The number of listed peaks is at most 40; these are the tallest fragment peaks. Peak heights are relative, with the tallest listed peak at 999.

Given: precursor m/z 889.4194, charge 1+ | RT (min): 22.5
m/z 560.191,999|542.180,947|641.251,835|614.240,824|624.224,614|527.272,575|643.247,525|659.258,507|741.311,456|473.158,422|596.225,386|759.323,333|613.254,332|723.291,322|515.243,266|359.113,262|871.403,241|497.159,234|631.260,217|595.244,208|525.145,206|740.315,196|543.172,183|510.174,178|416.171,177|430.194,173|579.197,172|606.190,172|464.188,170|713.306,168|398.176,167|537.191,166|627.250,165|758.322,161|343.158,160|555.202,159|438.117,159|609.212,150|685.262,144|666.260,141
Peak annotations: 359.11 [b3]; 416.17 [internal DNSV]; 473.16 [b4]; 542.18 [b5-18]; 543.17 [b5-17]; 560.19 [b5]; 631.26 [a6]; 641.25 [b6-18]; 659.26 [b6]; 740.32 [b7-18]; 758.32 [b7]; 871.40 [precursor-18]
Sequence: NEDNSVVL (99%)
Mods: none
Formula: C36H60N10O16
Theoretical neutral mass: 888.4189 Da
Explained intensity: 40%
Bonds covered: 5 of 7
Taxon: Homo sapiens

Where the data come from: Material from Homo sapiens was analysed. The study maps the HLA class I immunopeptidome of mesothelioma to find candidate vaccine antigens such as cancer-testis antigens, endogenous retrovirus peptides and modified peptides. This deposit holds four pleural effusion cell samples, one per patient with epithelioid mesothelioma, each analysed once; there is no control group. No protease was added before measurement. The peptides were measured on Bruker Daltonics timsTOF series.